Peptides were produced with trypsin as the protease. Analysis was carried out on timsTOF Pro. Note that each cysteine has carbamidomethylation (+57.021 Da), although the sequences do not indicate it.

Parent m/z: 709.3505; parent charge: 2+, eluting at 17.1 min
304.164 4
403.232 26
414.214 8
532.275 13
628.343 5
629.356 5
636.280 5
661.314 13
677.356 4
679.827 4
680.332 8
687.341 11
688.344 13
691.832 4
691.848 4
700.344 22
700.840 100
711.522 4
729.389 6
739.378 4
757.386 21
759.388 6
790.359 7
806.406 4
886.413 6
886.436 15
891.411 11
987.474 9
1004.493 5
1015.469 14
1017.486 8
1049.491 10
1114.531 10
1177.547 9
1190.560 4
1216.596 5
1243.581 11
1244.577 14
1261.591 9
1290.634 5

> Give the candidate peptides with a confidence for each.
RAGELTEEEVER [99%]

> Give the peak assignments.
m/z 304.164: y2+
m/z 403.232: y3+
m/z 532.275: y4+
m/z 661.314: y5+
m/z 790.359: y6+
m/z 891.411: y7+
m/z 1004.493: y8+
m/z 1190.560: y10+
m/z 1261.591: y11+
m/z 414.214: b4+
m/z 628.343: b6+
m/z 757.386: b7+
m/z 886.436: b8+
m/z 1015.469: b9+
m/z 1114.531: b10+
m/z 1243.581: b11+
m/z 987.474: y8-NH3+
m/z 1244.577: y11-NH3+
m/z 739.378: b7-H2O+
m/z 729.389: a7+
m/z 700.344: parent-H2O++
m/z 700.840: parent-NH3++

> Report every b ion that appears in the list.
b4, b6, b7, b8, b9, b10 and b11.

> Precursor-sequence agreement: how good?
Since the calculated m/z is 709.3495, the error works out to +1.4 ppm.

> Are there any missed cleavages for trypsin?
1 (after R1).